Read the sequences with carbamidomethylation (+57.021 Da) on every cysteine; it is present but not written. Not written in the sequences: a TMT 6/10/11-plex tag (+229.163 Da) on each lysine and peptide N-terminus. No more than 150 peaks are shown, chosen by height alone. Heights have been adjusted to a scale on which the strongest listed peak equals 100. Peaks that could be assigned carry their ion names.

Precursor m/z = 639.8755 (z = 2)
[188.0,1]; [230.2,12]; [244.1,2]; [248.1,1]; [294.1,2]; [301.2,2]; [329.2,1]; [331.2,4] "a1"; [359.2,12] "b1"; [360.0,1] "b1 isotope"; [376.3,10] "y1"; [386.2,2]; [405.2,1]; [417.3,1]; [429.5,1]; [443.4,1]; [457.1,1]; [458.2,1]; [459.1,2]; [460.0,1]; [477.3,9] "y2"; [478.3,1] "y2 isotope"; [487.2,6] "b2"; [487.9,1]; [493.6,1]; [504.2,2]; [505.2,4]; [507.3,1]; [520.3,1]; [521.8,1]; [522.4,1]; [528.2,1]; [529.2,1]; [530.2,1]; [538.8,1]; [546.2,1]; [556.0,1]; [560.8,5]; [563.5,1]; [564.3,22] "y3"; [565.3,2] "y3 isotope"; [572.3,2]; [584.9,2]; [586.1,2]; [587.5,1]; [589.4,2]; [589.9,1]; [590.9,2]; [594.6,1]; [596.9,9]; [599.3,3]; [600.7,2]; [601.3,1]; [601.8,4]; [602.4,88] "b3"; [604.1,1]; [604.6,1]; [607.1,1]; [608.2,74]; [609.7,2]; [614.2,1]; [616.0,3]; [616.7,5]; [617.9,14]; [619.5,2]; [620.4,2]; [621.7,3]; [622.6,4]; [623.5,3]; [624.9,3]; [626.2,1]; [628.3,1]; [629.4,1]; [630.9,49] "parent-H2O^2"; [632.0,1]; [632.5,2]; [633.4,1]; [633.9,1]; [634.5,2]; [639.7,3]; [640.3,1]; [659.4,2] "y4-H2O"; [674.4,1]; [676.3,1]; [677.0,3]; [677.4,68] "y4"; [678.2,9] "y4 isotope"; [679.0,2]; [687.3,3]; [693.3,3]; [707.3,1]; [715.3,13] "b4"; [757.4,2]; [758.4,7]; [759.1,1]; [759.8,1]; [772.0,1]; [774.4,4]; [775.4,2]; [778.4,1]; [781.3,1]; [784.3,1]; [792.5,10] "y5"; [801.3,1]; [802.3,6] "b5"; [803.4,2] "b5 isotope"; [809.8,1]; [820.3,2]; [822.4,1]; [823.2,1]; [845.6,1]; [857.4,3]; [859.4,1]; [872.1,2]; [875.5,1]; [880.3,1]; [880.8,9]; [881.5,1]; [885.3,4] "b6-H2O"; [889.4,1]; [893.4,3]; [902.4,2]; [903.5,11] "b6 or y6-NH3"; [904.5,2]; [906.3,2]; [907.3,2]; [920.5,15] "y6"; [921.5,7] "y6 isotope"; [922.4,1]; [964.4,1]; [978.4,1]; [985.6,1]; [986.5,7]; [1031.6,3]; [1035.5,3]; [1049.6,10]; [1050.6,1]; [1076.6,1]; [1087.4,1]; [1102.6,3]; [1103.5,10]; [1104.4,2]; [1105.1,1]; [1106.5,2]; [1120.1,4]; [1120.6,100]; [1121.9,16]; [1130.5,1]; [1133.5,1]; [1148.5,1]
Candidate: EQDISTK, very strong
Mods: only the fixed ones; Chemical formula: C49[13C]8H97N11[15N]2O19; Mass error: +10.3 ppm; Matched intensity: 43%; Protein match: Uracil phosphoribosyltransferase (upp, P0A8F2); Position in protein: 20-26; Species: Escherichia coli; Precursor neutral mass: 1277.736 Da; Residues the ladder does not order: none

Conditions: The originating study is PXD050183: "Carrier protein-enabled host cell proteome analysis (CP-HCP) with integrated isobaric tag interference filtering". The sample is from Escherichia coli. DH5-alpha E. coli grown in LB, lysed, trypsin-digested, TMT-labelled and multiplexed with varying carrier proteome and BSA; analysed on Orbitrap Fusion by data-dependent MS2 or SPS-MS3 with real-time search. Sample conditions: strain: DH5-alpha; material: cell lysate digest; medium: LB broth. For digestion, trypsin was used. MS instrument: Orbitrap Fusion | fragmentation: CID. MS2 resolution: low (0.5 m/z tolerance).